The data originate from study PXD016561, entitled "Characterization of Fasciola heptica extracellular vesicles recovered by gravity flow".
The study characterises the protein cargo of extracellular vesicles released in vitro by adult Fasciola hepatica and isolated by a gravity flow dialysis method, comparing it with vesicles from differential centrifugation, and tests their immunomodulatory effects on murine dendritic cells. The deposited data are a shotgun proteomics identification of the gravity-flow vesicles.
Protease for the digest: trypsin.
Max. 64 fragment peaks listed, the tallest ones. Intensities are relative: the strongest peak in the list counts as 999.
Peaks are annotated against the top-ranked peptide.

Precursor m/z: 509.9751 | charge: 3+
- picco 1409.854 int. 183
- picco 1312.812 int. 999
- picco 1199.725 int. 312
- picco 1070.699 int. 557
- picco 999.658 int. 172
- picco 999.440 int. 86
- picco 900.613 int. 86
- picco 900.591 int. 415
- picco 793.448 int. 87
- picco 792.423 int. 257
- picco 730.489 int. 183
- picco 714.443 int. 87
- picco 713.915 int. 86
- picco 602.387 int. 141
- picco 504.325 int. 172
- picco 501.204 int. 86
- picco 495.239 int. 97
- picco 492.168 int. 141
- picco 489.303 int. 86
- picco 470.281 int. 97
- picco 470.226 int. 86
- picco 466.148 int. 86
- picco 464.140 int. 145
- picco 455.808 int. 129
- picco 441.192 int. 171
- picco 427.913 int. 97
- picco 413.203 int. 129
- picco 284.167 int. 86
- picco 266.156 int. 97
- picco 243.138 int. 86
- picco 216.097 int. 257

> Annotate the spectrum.
b2 (216.097); b4-NH3 (441.192); y4 (489.303); y5 (602.387); y6 (730.489); y8 (900.591); y9 (999.658); y10 (1070.699); y11 (1199.725); y12 (1312.812); y13-NH3 (1409.854)

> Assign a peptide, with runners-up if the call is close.
- TNLEAVGLKLQTLK - 99%

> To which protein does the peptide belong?
Charged multivesicular body protein 2a (D915_004510, A0A4E0RB70), residues 81 to 94.